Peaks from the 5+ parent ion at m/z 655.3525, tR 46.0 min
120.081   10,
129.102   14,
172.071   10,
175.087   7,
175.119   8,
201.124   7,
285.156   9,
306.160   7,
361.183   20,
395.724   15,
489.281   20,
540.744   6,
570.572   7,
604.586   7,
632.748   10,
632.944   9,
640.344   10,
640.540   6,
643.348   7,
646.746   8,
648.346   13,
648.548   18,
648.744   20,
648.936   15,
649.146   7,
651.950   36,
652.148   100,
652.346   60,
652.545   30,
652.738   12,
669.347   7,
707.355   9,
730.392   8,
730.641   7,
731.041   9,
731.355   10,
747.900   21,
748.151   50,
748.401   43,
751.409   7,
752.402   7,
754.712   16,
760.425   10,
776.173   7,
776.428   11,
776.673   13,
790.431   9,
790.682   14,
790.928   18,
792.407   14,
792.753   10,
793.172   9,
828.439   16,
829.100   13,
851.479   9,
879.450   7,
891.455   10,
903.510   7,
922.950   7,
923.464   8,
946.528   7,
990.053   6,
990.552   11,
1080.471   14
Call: NGLAQRMSHGNKSSQLYLRLVETSLKGER [highly likely]
Mods: none
Molecular formula: C138H234N46O44S
Explained intensity: 40%
Protein match: Serine/threonine-protein kinase 35 (STK35, Q8TDR2)
Location: 272-300
Protein's organism: Homo sapiens
Precursor neutral mass: 3271.726 Da
Order not fixed by the main ion series: N1-G2, A4-R6, M7-K12, S14-L20, V21-E22, T23-L25, G27-E28
Fragment assignments: 175.119 = y1, 361.183 = y3, 489.281 = y4, 790.431 = y7, 395.724 = y7^2+, 946.528 = y16^2+, 990.053 = y17^2+, 172.071 = b2, 285.156 = b3, 640.344 = b6, 752.402 = b20^3+, 828.439 = b22^3+, 651.950 = parent-NH3^5+, 652.148 = parent-NH3^5+ isotope, 652.346 = parent-NH3^5+ 2nd isotope, 652.545 = parent-NH3^5+ 3rd isotope, 990.552 = y17^2+ isotope

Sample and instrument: The sample comes from Homo sapiens. enzyme=trypsin. Fragmented using HCD.